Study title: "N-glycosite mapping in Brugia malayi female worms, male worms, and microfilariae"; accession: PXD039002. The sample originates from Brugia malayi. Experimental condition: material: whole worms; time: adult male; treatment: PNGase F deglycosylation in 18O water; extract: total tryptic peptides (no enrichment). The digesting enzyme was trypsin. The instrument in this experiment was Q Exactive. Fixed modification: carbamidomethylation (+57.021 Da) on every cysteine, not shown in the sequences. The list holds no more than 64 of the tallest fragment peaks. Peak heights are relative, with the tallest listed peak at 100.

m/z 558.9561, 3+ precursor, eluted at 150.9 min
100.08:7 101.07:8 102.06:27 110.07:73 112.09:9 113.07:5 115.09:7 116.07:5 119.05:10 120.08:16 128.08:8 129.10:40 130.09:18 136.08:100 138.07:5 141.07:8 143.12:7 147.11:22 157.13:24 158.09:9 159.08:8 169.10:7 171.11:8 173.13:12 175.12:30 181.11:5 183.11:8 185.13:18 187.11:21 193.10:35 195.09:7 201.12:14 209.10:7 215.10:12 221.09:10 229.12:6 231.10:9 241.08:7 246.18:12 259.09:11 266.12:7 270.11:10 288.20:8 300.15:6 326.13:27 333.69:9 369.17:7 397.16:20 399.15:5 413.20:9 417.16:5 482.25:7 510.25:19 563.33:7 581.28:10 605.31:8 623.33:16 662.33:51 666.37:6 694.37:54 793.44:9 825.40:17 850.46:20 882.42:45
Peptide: MGHALLAVGYGTEEVK (confidence 99%)
PTMs: none
Formula: C74H119N19O23S
Monoisotopic mass: 1673.8447 Da
Mass error: +1.1 ppm
Explained intensity: 77%
Neutral mass: 1673.846 Da
Order not shown by the fragments: M1-H3, T12-E14
Peak identities:
102.06: imm. E
110.07: imm. H
129.10: y1-H2O
130.09: y1-NH3
136.08: imm. Y
141.07: int GT-H2O
143.12: int AV-CO
147.11: y1
157.13: int AL-CO
159.08: int GT
171.11: int AV
181.11: int HA-CO
185.13: int AL
193.10: int GY-CO
195.09: int GH
201.12: int EV-CO
209.10: int HA
221.09: int GY
229.12: int EV
231.10: int TE
241.08: int EE-H2O
246.18: y2
259.09: int EE
266.12: int GHA
326.13: b3
369.17: a4
397.16: b4
413.20: y7^2
417.16: int GTEE
482.25: a5
510.25: b5
605.31: y5
623.33: b6
662.33: y6
666.37: a7
694.37: b7
793.44: b8
825.40: y7
850.46: b9
882.42: y8